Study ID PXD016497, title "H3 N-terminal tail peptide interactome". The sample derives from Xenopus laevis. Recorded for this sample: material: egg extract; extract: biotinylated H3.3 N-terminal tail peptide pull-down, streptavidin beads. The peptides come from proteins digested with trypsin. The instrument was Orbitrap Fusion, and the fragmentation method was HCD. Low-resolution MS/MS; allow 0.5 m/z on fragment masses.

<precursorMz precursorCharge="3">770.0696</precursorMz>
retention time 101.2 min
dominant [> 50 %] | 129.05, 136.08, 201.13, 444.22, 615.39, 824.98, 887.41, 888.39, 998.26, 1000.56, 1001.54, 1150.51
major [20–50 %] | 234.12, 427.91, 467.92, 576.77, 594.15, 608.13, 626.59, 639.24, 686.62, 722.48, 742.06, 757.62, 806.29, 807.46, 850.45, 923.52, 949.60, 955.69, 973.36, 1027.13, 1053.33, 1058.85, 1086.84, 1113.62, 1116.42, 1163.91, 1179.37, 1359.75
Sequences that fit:
1. YLRIPDEIIDMVKEEVMSK: fairly high, 90%
Mods: none
Precursor error: +0.7 ppm
Explained intensity: 34%
Bond coverage: 7 of 18
Neutral mass: 2307.187 Da
Residues the ladder does not order: Y1-E7, D10-M11, E14-M17, S18-K19
Interpreted peaks: immonium Y = 136.08, y2 = 234.12, b7 2+ = 444.22, y6 = 722.48, y7 = 850.45, b7 = 887.41, b7 iso1 = 888.39, y8 = 949.60, b8 = 1000.56, b8 iso1 = 1001.54, b9 = 1113.62, b11 = 1359.75